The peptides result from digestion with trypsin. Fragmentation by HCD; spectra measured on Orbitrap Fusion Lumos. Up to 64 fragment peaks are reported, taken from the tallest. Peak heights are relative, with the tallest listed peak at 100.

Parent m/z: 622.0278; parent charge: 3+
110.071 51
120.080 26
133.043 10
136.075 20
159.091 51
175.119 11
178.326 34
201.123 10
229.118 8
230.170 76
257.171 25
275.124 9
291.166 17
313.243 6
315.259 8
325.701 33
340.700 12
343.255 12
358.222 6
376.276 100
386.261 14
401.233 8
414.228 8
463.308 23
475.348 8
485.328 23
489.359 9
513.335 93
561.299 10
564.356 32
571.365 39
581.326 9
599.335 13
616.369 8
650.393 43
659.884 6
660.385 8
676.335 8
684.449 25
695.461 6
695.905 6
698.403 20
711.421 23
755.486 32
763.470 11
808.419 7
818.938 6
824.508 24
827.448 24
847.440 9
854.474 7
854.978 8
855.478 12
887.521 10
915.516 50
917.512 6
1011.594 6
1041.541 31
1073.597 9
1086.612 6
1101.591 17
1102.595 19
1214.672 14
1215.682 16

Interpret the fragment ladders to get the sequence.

From precursor m/z 622.0278 and charge 3+, the neutral mass comes to 1863.062 Da.

Beginning at water plus a proton (19.018), read the y ions from the C-terminus:
y1 376.276: +357.258 = K(+229.16)
y2 513.335: +137.059 = H
y3 650.393: +137.058 = H
y4 763.470: +113.077 = L/I
Intact peptide (MH+) less the final y ion: 1100.60 = an unassigned stretch

Stepping through the b ions from the N-terminus, beginning from a proton (1.007):
b1 343.255: +342.248 = L/I with the terminal +229.16
b3 571.365: +228.110 = possibly D + L/I, or E + V, or M + P
b4 684.449: +113.084 = L/I
b5 755.486: +71.037 = A
b6 915.516: +160.030 = C(+57.02)
b7 1101.591: +186.075 = W
b8 1214.672: +113.081 = L/I
From the end of the b ladder to the whole peptide (MH+, less water): 631.39 = an unassigned stretch

From these steps alone: [+229.1629]-L<gap 228.110>LAC[+57.0215]WLHHK[+229.1629]. Any L could be I.

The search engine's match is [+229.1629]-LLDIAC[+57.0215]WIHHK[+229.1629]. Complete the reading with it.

LD accounts for the 228.110 gap (calc. 228.111).
The whole peptide comes to 1863.059 Da, against 1863.062 measured.

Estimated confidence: 99%
Ions assigned:
imm. H	110.071
imm. C(cam)	133.043
imm. W	159.091
int. LD-28	201.123
int. LD	229.118
cleaved tag	230.170
y2^2	257.171
int. HH	275.124
a1	315.259
y3^2	325.701
b1	343.255
y1	376.276
y2	513.335
b3	571.365
y3	650.393
b4	684.449
b5	755.486
y4	763.470
a6	887.521
b6	915.516
a7	1073.597
b7	1101.591
b7+i	1102.595
b8	1214.672
b8+i	1215.682